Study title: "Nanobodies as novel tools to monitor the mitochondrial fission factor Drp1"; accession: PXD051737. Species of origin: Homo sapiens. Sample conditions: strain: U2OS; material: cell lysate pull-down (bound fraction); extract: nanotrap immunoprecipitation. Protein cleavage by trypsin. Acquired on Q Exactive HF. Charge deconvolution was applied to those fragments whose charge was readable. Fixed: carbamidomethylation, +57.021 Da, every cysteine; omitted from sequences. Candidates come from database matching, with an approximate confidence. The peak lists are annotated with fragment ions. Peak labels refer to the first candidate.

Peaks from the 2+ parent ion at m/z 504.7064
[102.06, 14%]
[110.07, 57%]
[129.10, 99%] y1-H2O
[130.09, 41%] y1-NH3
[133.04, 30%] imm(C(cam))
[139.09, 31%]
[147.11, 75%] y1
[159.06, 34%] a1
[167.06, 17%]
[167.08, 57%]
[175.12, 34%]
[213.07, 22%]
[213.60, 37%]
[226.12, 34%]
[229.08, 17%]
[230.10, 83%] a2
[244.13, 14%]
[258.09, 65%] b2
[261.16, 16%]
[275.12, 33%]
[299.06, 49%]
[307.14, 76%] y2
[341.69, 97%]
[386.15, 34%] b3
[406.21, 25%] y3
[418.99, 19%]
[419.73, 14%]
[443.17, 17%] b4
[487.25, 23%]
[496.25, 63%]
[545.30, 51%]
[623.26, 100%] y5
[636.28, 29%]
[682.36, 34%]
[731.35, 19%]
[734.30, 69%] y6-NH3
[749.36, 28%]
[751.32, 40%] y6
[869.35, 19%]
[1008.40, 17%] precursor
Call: [+26.0157]-CAQGCVCK (fairly confident, 90%)
Modifications: an acetaldehyde adduct on the N-terminus; Calculated monoisotopic mass: 1007.3987 Da; Precursor error: -0.4 ppm; Matched intensity: 49%; Backbone bonds with an ion: 6 of 7; Neutral mass: 1007.398 Da; Order not shown by the fragments: C1-A2